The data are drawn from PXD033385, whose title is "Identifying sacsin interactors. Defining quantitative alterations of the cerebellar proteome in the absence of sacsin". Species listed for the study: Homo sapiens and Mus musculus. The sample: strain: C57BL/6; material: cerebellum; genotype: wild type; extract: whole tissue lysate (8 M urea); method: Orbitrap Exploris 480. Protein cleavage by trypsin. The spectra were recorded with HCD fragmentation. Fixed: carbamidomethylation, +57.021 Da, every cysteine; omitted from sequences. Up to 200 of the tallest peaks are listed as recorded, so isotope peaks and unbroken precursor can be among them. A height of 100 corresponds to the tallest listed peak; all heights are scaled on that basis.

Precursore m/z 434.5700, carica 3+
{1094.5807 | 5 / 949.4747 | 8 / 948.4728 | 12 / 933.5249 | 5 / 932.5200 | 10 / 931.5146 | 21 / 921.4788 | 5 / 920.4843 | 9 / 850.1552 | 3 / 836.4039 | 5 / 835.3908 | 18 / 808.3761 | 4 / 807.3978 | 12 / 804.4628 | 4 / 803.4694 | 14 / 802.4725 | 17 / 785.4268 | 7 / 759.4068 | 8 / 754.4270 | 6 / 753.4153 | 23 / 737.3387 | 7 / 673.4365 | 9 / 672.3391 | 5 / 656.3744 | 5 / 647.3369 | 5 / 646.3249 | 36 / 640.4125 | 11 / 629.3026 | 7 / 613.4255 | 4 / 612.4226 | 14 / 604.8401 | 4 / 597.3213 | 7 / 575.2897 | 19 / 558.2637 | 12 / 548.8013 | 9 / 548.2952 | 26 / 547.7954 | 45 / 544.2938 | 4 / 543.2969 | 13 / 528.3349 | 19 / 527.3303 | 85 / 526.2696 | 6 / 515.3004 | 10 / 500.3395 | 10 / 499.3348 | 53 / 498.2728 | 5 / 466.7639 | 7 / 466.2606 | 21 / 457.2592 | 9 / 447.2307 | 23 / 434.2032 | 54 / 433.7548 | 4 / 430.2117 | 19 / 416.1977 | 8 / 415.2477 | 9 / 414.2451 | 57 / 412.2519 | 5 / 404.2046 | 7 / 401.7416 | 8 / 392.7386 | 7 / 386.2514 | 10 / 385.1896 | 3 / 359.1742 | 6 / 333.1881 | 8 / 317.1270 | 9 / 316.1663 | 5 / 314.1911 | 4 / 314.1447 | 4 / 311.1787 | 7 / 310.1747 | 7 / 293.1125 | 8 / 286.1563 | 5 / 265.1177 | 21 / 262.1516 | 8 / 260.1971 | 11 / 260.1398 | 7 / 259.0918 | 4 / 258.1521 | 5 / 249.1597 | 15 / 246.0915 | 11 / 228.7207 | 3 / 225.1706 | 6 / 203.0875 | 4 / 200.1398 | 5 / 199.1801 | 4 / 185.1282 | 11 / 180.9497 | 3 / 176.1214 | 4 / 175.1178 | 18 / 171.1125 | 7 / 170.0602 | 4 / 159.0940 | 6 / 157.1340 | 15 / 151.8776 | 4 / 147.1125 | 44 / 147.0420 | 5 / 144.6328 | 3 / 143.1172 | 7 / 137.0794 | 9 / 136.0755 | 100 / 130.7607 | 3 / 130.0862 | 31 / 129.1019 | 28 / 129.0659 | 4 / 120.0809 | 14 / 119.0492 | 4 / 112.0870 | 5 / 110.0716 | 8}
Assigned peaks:
y1 +R 175.1178
y2 +S 262.1516
y3 +A 333.1881
y4 +N 447.2307
y5 +Q 575.2897
y6 +A 646.3249
y7 +L 759.4068
b2 +LA 185.1282
b3 +M 316.1663
b4 +N 430.2117
b5 +I 543.2969
b6 +L 656.3744
y5-NH3 558.2637
y6-NH3 629.3026
b5-NH3 526.2696
a2 157.1340
a5 515.3004
Imm-R-NH3 112.0870
y1 13C 176.1214
Candidate sequences:
* LAMNILAQNASR (0.99)
Chemical formula: C54H96N18O17S
Calculated mass: 1300.6922 Da
Error: -3.1 ppm
Backbone bonds with an ion: 10 of 11
Precursor neutral mass: 1300.688 Da
Another precursor seems to contribute: RISGLIYEETRGVLK, 4+, precursor 434.25. Ions: y1 147.1125, y2 260.1971, b4 414.2451, b5 527.3303, b6 640.4125, y6 673.4365, y7 802.4725, y8 931.5146, b8 932.5200, y9 1094.5807